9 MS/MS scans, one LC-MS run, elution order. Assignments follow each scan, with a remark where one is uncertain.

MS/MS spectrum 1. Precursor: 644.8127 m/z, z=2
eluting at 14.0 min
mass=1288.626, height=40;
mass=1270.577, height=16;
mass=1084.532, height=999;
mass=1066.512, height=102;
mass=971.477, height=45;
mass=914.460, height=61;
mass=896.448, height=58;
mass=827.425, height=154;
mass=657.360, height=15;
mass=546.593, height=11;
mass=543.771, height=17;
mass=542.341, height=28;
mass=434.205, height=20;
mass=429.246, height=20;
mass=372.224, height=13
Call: DKMSSPPSSPQK 0.90
Formula: C53H89N15O20S
Marked peaks:
mass=1288.626, height=40 = parent;
mass=1270.577, height=16 = ?;
mass=1084.532, height=999 = ?;
mass=1066.512, height=102 = ?;
mass=971.477, height=45 = ?;
mass=914.460, height=61 = y9;
mass=896.448, height=58 = y9-H2O;
mass=827.425, height=154 = y8;
mass=657.360, height=15 = ?;
mass=546.593, height=11 = ?;
mass=543.771, height=17 = ?;
mass=542.341, height=28 = ?;
mass=434.205, height=20 = ?;
mass=429.246, height=20 = ?;
mass=372.224, height=13 = y3

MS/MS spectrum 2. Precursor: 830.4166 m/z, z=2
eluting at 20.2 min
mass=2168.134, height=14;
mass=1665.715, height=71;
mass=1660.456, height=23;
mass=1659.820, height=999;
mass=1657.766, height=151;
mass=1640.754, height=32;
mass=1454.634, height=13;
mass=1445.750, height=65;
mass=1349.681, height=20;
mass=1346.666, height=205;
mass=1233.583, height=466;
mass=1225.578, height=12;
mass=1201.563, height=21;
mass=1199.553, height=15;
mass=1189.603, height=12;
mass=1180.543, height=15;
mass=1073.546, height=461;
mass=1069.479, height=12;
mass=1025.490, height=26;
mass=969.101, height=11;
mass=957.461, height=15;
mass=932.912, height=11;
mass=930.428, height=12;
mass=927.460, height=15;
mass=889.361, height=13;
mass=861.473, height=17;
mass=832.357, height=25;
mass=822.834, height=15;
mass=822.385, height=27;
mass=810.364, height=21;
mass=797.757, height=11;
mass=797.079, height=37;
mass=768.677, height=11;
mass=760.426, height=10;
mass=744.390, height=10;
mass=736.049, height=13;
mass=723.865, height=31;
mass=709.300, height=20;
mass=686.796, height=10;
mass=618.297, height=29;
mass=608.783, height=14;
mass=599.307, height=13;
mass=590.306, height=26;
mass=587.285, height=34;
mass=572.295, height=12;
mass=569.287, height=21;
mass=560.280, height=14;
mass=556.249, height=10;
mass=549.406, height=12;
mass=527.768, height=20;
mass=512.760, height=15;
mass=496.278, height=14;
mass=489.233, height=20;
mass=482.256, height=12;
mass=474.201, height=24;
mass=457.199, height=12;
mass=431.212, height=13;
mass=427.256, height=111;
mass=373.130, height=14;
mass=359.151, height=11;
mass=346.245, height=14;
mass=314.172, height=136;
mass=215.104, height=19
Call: DVVIC[+57.0215]PDASLEDAKK 0.99
Formula: C70H118N18O26S
Marked peaks:
mass=2168.134, height=14 = ?;
mass=1665.715, height=71 = ?;
mass=1660.456, height=23 = ?;
mass=1659.820, height=999 = parent;
mass=1657.766, height=151 = ?;
mass=1640.754, height=32 = ?;
mass=1454.634, height=13 = ?;
mass=1445.750, height=65 = y13;
mass=1349.681, height=20 = ?;
mass=1346.666, height=205 = y12;
mass=1233.583, height=466 = y11;
mass=1225.578, height=12 = ?;
mass=1201.563, height=21 = ?;
mass=1199.553, height=15 = b11;
mass=1189.603, height=12 = ?;
mass=1180.543, height=15 = ?;
mass=1073.546, height=461 = y10;
mass=1069.479, height=12 = ?;
mass=1025.490, height=26 = ?;
mass=969.101, height=11 = ?;
mass=957.461, height=15 = ?;
mass=932.912, height=11 = ?;
mass=930.428, height=12 = ?;
mass=927.460, height=15 = ?;
mass=889.361, height=13 = ?;
mass=861.473, height=17 = y8;
mass=832.357, height=25 = ?;
mass=822.834, height=15 = ?;
mass=822.385, height=27 = ?;
mass=810.364, height=21 = ?;
mass=797.757, height=11 = ?;
mass=797.079, height=37 = ?;
mass=768.677, height=11 = ?;
mass=760.426, height=10 = ?;
mass=744.390, height=10 = ?;
mass=736.049, height=13 = ?;
mass=723.865, height=31 = ?;
mass=709.300, height=20 = ?;
mass=686.796, height=10 = ?;
mass=618.297, height=29 = ?;
mass=608.783, height=14 = y11-NH3²⁺;
mass=599.307, height=13 = ?;
mass=590.306, height=26 = y5;
mass=587.285, height=34 = b5;
mass=572.295, height=12 = y5-H2O;
mass=569.287, height=21 = ?;
mass=560.280, height=14 = ?;
mass=556.249, height=10 = ?;
mass=549.406, height=12 = ?;
mass=527.768, height=20 = ?;
mass=512.760, height=15 = ?;
mass=496.278, height=14 = ?;
mass=489.233, height=20 = ?;
mass=482.256, height=12 = ?;
mass=474.201, height=24 = ?;
mass=457.199, height=12 = ?;
mass=431.212, height=13 = ?;
mass=427.256, height=111 = b4;
mass=373.130, height=14 = ?;
mass=359.151, height=11 = ?;
mass=346.245, height=14 = y3;
mass=314.172, height=136 = b3;
mass=215.104, height=19 = b2

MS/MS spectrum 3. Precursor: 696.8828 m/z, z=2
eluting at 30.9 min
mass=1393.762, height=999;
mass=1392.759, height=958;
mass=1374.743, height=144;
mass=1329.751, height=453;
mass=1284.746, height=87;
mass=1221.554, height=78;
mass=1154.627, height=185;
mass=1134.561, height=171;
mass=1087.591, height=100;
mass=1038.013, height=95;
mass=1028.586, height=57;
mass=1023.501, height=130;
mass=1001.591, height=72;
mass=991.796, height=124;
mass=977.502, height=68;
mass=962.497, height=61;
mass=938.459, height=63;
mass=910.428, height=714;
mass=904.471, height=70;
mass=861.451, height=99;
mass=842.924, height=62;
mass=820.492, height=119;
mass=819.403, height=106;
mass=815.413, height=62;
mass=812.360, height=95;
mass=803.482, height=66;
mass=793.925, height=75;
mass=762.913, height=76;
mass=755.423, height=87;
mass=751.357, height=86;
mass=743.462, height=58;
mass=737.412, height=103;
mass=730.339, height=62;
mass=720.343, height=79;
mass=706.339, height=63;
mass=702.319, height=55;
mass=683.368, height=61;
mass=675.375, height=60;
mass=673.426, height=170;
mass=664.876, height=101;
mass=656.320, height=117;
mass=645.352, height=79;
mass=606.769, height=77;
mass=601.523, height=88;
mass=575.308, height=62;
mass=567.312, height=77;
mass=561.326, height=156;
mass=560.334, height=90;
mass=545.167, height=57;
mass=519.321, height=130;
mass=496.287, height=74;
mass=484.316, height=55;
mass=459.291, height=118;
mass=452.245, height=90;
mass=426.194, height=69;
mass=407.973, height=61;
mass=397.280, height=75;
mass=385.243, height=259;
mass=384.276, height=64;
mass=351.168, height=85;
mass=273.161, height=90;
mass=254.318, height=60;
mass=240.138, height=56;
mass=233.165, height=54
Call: [-17.0265]-QKEGFFLTAQLK 0.90
Formula: C66H101N15O18
Marked peaks:
mass=1393.762, height=999 = parent+i;
mass=1392.759, height=958 = parent;
mass=1374.743, height=144 = ?;
mass=1329.751, height=453 = ?;
mass=1284.746, height=87 = ?;
mass=1221.554, height=78 = ?;
mass=1154.627, height=185 = ?;
mass=1134.561, height=171 = ?;
mass=1087.591, height=100 = ?;
mass=1038.013, height=95 = ?;
mass=1028.586, height=57 = ?;
mass=1023.501, height=130 = ?;
mass=1001.591, height=72 = ?;
mass=991.796, height=124 = ?;
mass=977.502, height=68 = ?;
mass=962.497, height=61 = ?;
mass=938.459, height=63 = ?;
mass=910.428, height=714 = ?;
mass=904.471, height=70 = ?;
mass=861.451, height=99 = ?;
mass=842.924, height=62 = ?;
mass=820.492, height=119 = y7;
mass=819.403, height=106 = ?;
mass=815.413, height=62 = b7-H2O;
mass=812.360, height=95 = ?;
mass=803.482, height=66 = y7-NH3;
mass=793.925, height=75 = ?;
mass=762.913, height=76 = ?;
mass=755.423, height=87 = ?;
mass=751.357, height=86 = ?;
mass=743.462, height=58 = ?;
mass=737.412, height=103 = ?;
mass=730.339, height=62 = ?;
mass=720.343, height=79 = b6;
mass=706.339, height=63 = ?;
mass=702.319, height=55 = b6-H2O;
mass=683.368, height=61 = ?;
mass=675.375, height=60 = ?;
mass=673.426, height=170 = y6;
mass=664.876, height=101 = ?;
mass=656.320, height=117 = ?;
mass=645.352, height=79 = ?;
mass=606.769, height=77 = ?;
mass=601.523, height=88 = ?;
mass=575.308, height=62 = ?;
mass=567.312, height=77 = ?;
mass=561.326, height=156 = ?;
mass=560.334, height=90 = y5;
mass=545.167, height=57 = ?;
mass=519.321, height=130 = ?;
mass=496.287, height=74 = ?;
mass=484.316, height=55 = ?;
mass=459.291, height=118 = y4;
mass=452.245, height=90 = ?;
mass=426.194, height=69 = b4;
mass=407.973, height=61 = ?;
mass=397.280, height=75 = ?;
mass=385.243, height=259 = ?;
mass=384.276, height=64 = ?;
mass=351.168, height=85 = b3-H2O;
mass=273.161, height=90 = ?;
mass=254.318, height=60 = ?;
mass=240.138, height=56 = b2;
mass=233.165, height=54 = ?

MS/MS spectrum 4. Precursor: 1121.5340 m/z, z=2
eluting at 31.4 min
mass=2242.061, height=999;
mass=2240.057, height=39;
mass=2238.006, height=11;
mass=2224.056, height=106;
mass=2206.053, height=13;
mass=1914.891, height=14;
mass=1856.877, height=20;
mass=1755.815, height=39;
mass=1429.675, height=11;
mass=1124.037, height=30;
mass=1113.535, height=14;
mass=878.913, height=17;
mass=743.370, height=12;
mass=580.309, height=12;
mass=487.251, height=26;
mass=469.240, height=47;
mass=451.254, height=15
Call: GGTLGTPQTGSENDALYEYLR 0.90
Formula: C96H148N26O36
Marked peaks:
mass=2242.061, height=999 = parent;
mass=2240.057, height=39 = ?;
mass=2238.006, height=11 = ?;
mass=2224.056, height=106 = ?;
mass=2206.053, height=13 = ?;
mass=1914.891, height=14 = ?;
mass=1856.877, height=20 = y16;
mass=1755.815, height=39 = y15;
mass=1429.675, height=11 = y12;
mass=1124.037, height=30 = ?;
mass=1113.535, height=14 = ?;
mass=878.913, height=17 = ?;
mass=743.370, height=12 = y5;
mass=580.309, height=12 = y4;
mass=487.251, height=26 = b6;
mass=469.240, height=47 = b6-H2O;
mass=451.254, height=15 = ?

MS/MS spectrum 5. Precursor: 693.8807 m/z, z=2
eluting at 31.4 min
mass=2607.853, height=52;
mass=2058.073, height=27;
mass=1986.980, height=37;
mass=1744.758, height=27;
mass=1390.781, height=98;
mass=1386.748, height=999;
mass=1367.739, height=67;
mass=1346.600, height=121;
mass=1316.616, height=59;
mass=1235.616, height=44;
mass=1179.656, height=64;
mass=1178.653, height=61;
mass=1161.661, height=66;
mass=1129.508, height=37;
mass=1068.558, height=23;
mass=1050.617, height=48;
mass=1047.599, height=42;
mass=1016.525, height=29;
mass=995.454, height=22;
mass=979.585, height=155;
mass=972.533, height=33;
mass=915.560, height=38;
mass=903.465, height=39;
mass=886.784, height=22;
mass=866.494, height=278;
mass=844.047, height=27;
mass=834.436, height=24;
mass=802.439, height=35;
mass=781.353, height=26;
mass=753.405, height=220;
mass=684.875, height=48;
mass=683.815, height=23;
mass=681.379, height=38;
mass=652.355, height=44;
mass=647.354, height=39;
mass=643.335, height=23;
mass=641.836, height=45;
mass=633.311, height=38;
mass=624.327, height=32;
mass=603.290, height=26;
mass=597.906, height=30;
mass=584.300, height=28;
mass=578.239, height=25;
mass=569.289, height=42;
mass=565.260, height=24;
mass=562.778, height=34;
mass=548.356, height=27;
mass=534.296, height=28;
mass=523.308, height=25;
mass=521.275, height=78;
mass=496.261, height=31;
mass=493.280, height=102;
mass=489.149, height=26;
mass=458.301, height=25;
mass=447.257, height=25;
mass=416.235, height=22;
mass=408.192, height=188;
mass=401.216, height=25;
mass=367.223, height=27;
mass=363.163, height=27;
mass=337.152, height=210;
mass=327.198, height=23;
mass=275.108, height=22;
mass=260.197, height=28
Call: [-17.0265]-QPQAIITWYKR 0.99
Formula: C66H99N17O16
Marked peaks:
mass=2607.853, height=52 = ?;
mass=2058.073, height=27 = ?;
mass=1986.980, height=37 = ?;
mass=1744.758, height=27 = ?;
mass=1390.781, height=98 = ?;
mass=1386.748, height=999 = ?;
mass=1367.739, height=67 = ?;
mass=1346.600, height=121 = ?;
mass=1316.616, height=59 = ?;
mass=1235.616, height=44 = ?;
mass=1179.656, height=64 = y9+i;
mass=1178.653, height=61 = y9;
mass=1161.661, height=66 = y9-NH3;
mass=1129.508, height=37 = ?;
mass=1068.558, height=23 = ?;
mass=1050.617, height=48 = y8;
mass=1047.599, height=42 = ?;
mass=1016.525, height=29 = ?;
mass=995.454, height=22 = ?;
mass=979.585, height=155 = y7;
mass=972.533, height=33 = ?;
mass=915.560, height=38 = ?;
mass=903.465, height=39 = b8-H2O;
mass=886.784, height=22 = ?;
mass=866.494, height=278 = y6;
mass=844.047, height=27 = ?;
mass=834.436, height=24 = ?;
mass=802.439, height=35 = ?;
mass=781.353, height=26 = ?;
mass=753.405, height=220 = y5;
mass=684.875, height=48 = parent-H2O²⁺;
mass=683.815, height=23 = ?;
mass=681.379, height=38 = ?;
mass=652.355, height=44 = y4;
mass=647.354, height=39 = ?;
mass=643.335, height=23 = ?;
mass=641.836, height=45 = ?;
mass=633.311, height=38 = ?;
mass=624.327, height=32 = ?;
mass=603.290, height=26 = ?;
mass=597.906, height=30 = ?;
mass=584.300, height=28 = ?;
mass=578.239, height=25 = ?;
mass=569.289, height=42 = ?;
mass=565.260, height=24 = ?;
mass=562.778, height=34 = ?;
mass=548.356, height=27 = ?;
mass=534.296, height=28 = ?;
mass=523.308, height=25 = ?;
mass=521.275, height=78 = b5;
mass=496.261, height=31 = ?;
mass=493.280, height=102 = a5;
mass=489.149, height=26 = ?;
mass=458.301, height=25 = ?;
mass=447.257, height=25 = ?;
mass=416.235, height=22 = ?;
mass=408.192, height=188 = b4;
mass=401.216, height=25 = ?;
mass=367.223, height=27 = ?;
mass=363.163, height=27 = ?;
mass=337.152, height=210 = b3;
mass=327.198, height=23 = ?;
mass=275.108, height=22 = ?;
mass=260.197, height=28 = ?

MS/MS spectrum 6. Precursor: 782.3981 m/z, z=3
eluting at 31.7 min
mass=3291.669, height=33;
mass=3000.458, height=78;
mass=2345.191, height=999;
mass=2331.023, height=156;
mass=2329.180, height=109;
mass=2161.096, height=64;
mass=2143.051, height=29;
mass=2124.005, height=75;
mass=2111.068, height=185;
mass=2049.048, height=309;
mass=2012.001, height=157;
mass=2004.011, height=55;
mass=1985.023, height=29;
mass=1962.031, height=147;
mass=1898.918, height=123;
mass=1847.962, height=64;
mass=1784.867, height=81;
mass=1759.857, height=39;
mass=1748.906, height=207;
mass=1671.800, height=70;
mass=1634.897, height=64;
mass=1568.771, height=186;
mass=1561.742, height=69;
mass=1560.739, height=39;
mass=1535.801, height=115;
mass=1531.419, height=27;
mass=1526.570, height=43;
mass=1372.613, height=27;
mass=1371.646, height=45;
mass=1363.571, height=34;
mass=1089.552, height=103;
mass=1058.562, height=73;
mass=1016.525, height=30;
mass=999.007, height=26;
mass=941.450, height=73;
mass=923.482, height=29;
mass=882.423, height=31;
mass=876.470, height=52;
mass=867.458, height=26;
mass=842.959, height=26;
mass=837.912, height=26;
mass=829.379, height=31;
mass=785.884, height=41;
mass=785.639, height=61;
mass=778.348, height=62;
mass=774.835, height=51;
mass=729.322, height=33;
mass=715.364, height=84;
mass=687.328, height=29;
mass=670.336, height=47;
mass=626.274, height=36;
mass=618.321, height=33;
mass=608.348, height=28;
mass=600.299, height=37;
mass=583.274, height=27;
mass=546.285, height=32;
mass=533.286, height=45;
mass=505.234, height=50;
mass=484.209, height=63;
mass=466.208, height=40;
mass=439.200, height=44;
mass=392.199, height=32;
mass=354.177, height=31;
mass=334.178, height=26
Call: SFVLNLGKDSNNLC[+57.0215]LHFNPR 0.90
Formula: C103H161N31O30S
Marked peaks:
mass=3291.669, height=33 = ?;
mass=3000.458, height=78 = ?;
mass=2345.191, height=999 = ?;
mass=2331.023, height=156 = ?;
mass=2329.180, height=109 = ?;
mass=2161.096, height=64 = ?;
mass=2143.051, height=29 = ?;
mass=2124.005, height=75 = ?;
mass=2111.068, height=185 = y18;
mass=2049.048, height=309 = ?;
mass=2012.001, height=157 = y17;
mass=2004.011, height=55 = ?;
mass=1985.023, height=29 = ?;
mass=1962.031, height=147 = ?;
mass=1898.918, height=123 = y16;
mass=1847.962, height=64 = ?;
mass=1784.867, height=81 = y15;
mass=1759.857, height=39 = ?;
mass=1748.906, height=207 = ?;
mass=1671.800, height=70 = y14;
mass=1634.897, height=64 = ?;
mass=1568.771, height=186 = ?;
mass=1561.742, height=69 = ?;
mass=1560.739, height=39 = ?;
mass=1535.801, height=115 = ?;
mass=1531.419, height=27 = ?;
mass=1526.570, height=43 = ?;
mass=1372.613, height=27 = ?;
mass=1371.646, height=45 = y11;
mass=1363.571, height=34 = ?;
mass=1089.552, height=103 = ?;
mass=1058.562, height=73 = ?;
mass=1016.525, height=30 = ?;
mass=999.007, height=26 = ?;
mass=941.450, height=73 = y16-NH3²⁺;
mass=923.482, height=29 = ?;
mass=882.423, height=31 = ?;
mass=876.470, height=52 = ?;
mass=867.458, height=26 = ?;
mass=842.959, height=26 = ?;
mass=837.912, height=26 = ?;
mass=829.379, height=31 = ?;
mass=785.884, height=41 = ?;
mass=785.639, height=61 = ?;
mass=778.348, height=62 = ?;
mass=774.835, height=51 = ?;
mass=729.322, height=33 = ?;
mass=715.364, height=84 = ?;
mass=687.328, height=29 = ?;
mass=670.336, height=47 = y5;
mass=626.274, height=36 = ?;
mass=618.321, height=33 = ?;
mass=608.348, height=28 = ?;
mass=600.299, height=37 = ?;
mass=583.274, height=27 = ?;
mass=546.285, height=32 = ?;
mass=533.286, height=45 = y4;
mass=505.234, height=50 = ?;
mass=484.209, height=63 = ?;
mass=466.208, height=40 = ?;
mass=439.200, height=44 = ?;
mass=392.199, height=32 = ?;
mass=354.177, height=31 = ?;
mass=334.178, height=26 = b3

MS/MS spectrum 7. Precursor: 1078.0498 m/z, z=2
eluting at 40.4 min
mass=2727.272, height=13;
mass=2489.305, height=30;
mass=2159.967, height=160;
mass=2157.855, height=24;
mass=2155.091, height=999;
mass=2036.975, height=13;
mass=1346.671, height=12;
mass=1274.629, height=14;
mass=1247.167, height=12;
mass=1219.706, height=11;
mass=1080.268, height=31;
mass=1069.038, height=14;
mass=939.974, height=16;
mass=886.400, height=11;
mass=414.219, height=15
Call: YLHPEGLPSDYTISFLFR 0.60; or something else 0.40
Marked peaks:
mass=2727.272, height=13 = ?;
mass=2489.305, height=30 = ?;
mass=2159.967, height=160 = ?;
mass=2157.855, height=24 = ?;
mass=2155.091, height=999 = parent;
mass=2036.975, height=13 = ?;
mass=1346.671, height=12 = ?;
mass=1274.629, height=14 = ?;
mass=1247.167, height=12 = ?;
mass=1219.706, height=11 = ?;
mass=1080.268, height=31 = ?;
mass=1069.038, height=14 = parent-H2O²⁺;
mass=939.974, height=16 = y16²⁺;
mass=886.400, height=11 = ?;
mass=414.219, height=15 = b3

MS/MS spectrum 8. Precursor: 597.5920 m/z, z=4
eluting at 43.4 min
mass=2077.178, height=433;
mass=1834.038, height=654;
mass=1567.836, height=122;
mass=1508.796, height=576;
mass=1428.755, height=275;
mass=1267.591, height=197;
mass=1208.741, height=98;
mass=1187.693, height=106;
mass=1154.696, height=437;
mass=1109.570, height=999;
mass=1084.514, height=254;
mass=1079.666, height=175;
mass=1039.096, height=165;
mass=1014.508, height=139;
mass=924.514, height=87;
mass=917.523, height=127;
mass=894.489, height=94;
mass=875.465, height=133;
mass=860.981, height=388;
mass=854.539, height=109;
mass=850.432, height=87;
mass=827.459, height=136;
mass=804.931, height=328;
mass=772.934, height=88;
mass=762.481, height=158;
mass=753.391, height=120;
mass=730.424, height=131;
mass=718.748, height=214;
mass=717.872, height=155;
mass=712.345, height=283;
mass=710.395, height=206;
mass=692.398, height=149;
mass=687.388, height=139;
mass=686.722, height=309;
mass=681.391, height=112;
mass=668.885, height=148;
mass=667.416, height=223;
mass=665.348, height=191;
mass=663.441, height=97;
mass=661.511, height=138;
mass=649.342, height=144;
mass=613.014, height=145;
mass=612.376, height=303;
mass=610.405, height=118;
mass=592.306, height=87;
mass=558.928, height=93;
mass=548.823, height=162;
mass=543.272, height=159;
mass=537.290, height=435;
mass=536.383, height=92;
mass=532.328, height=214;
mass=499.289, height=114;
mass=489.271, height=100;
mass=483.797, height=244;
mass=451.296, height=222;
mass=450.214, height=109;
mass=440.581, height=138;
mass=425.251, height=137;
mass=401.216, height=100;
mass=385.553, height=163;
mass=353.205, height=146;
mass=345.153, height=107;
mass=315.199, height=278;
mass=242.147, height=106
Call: AGALQLLLVGDKVPHDLDMLLR 0.90
Formula: C107H183N29O30S
Marked peaks:
mass=2077.178, height=433 = ?;
mass=1834.038, height=654 = y16;
mass=1567.836, height=122 = ?;
mass=1508.796, height=576 = y13;
mass=1428.755, height=275 = ?;
mass=1267.591, height=197 = ?;
mass=1208.741, height=98 = ?;
mass=1187.693, height=106 = ?;
mass=1154.696, height=437 = ?;
mass=1109.570, height=999 = y9;
mass=1084.514, height=254 = ?;
mass=1079.666, height=175 = ?;
mass=1039.096, height=165 = ?;
mass=1014.508, height=139 = ?;
mass=924.514, height=87 = ?;
mass=917.523, height=127 = y16²⁺;
mass=894.489, height=94 = ?;
mass=875.465, height=133 = y7;
mass=860.981, height=388 = y15²⁺;
mass=854.539, height=109 = ?;
mass=850.432, height=87 = ?;
mass=827.459, height=136 = ?;
mass=804.931, height=328 = ?;
mass=772.934, height=88 = ?;
mass=762.481, height=158 = b8-H2O;
mass=753.391, height=120 = ?;
mass=730.424, height=131 = ?;
mass=718.748, height=214 = ?;
mass=717.872, height=155 = y12-NH3²⁺;
mass=712.345, height=283 = ?;
mass=710.395, height=206 = ?;
mass=692.398, height=149 = y18³⁺;
mass=687.388, height=139 = ?;
mass=686.722, height=309 = ?;
mass=681.391, height=112 = ?;
mass=668.885, height=148 = y11²⁺;
mass=667.416, height=223 = b7;
mass=665.348, height=191 = ?;
mass=663.441, height=97 = ?;
mass=661.511, height=138 = ?;
mass=649.342, height=144 = ?;
mass=613.014, height=145 = ?;
mass=612.376, height=303 = ?;
mass=610.405, height=118 = ?;
mass=592.306, height=87 = ?;
mass=558.928, height=93 = ?;
mass=548.823, height=162 = ?;
mass=543.272, height=159 = ?;
mass=537.290, height=435 = ?;
mass=536.383, height=92 = ?;
mass=532.328, height=214 = y4;
mass=499.289, height=114 = ?;
mass=489.271, height=100 = ?;
mass=483.797, height=244 = ?;
mass=451.296, height=222 = ?;
mass=450.214, height=109 = ?;
mass=440.581, height=138 = ?;
mass=425.251, height=137 = ?;
mass=401.216, height=100 = ?;
mass=385.553, height=163 = ?;
mass=353.205, height=146 = ?;
mass=345.153, height=107 = ?;
mass=315.199, height=278 = ?;
mass=242.147, height=106 = ?

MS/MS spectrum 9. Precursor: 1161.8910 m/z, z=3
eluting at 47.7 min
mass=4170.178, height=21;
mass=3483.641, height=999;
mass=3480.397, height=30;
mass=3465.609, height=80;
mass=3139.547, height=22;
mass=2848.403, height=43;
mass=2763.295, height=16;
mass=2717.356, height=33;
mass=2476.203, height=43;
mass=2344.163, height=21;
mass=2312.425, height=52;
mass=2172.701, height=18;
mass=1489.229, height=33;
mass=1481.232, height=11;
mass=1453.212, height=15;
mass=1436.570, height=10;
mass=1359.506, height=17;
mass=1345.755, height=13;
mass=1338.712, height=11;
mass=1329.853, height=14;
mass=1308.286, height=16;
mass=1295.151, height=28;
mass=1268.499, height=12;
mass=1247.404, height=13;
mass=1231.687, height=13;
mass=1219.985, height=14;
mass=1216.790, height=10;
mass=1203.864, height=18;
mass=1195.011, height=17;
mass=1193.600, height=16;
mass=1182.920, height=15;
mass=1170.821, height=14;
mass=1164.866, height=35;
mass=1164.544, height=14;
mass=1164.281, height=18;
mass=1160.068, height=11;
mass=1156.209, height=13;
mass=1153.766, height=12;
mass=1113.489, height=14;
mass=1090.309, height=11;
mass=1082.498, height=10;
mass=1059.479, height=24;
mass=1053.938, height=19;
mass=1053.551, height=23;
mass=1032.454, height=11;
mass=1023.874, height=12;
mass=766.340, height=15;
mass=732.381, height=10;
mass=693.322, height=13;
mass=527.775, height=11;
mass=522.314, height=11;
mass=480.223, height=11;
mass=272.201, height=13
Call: TQNYMQELMENAVFTFEQLLSPHLQGEASK 0.60; or something else 0.40
Marked peaks:
mass=4170.178, height=21 = ?;
mass=3483.641, height=999 = parent;
mass=3480.397, height=30 = ?;
mass=3465.609, height=80 = ?;
mass=3139.547, height=22 = ?;
mass=2848.403, height=43 = ?;
mass=2763.295, height=16 = ?;
mass=2717.356, height=33 = ?;
mass=2476.203, height=43 = y22;
mass=2344.163, height=21 = ?;
mass=2312.425, height=52 = ?;
mass=2172.701, height=18 = ?;
mass=1489.229, height=33 = y26²⁺;
mass=1481.232, height=11 = ?;
mass=1453.212, height=15 = ?;
mass=1436.570, height=10 = b12-NH3;
mass=1359.506, height=17 = ?;
mass=1345.755, height=13 = ?;
mass=1338.712, height=11 = ?;
mass=1329.853, height=14 = ?;
mass=1308.286, height=16 = ?;
mass=1295.151, height=28 = y23²⁺;
mass=1268.499, height=12 = ?;
mass=1247.404, height=13 = ?;
mass=1231.687, height=13 = ?;
mass=1219.985, height=14 = ?;
mass=1216.790, height=10 = ?;
mass=1203.864, height=18 = ?;
mass=1195.011, height=17 = ?;
mass=1193.600, height=16 = ?;
mass=1182.920, height=15 = ?;
mass=1170.821, height=14 = ?;
mass=1164.866, height=35 = ?;
mass=1164.544, height=14 = ?;
mass=1164.281, height=18 = ?;
mass=1160.068, height=11 = ?;
mass=1156.209, height=13 = parent-NH3³⁺;
mass=1153.766, height=12 = ?;
mass=1113.489, height=14 = ?;
mass=1090.309, height=11 = ?;
mass=1082.498, height=10 = ?;
mass=1059.479, height=24 = ?;
mass=1053.938, height=19 = ?;
mass=1053.551, height=23 = y10;
mass=1032.454, height=11 = ?;
mass=1023.874, height=12 = ?;
mass=766.340, height=15 = ?;
mass=732.381, height=10 = y7;
mass=693.322, height=13 = ?;
mass=527.775, height=11 = ?;
mass=522.314, height=11 = ?;
mass=480.223, height=11 = ?;
mass=272.201, height=13 = ?

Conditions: The sample analysed here came from Homo sapiens. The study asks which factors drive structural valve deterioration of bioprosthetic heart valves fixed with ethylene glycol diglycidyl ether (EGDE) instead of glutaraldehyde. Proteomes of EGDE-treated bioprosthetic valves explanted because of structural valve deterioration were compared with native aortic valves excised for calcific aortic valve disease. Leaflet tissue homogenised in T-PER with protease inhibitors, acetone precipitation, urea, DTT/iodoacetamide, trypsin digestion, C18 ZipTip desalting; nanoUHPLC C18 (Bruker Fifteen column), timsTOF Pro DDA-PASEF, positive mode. The digesting enzyme was trypsin.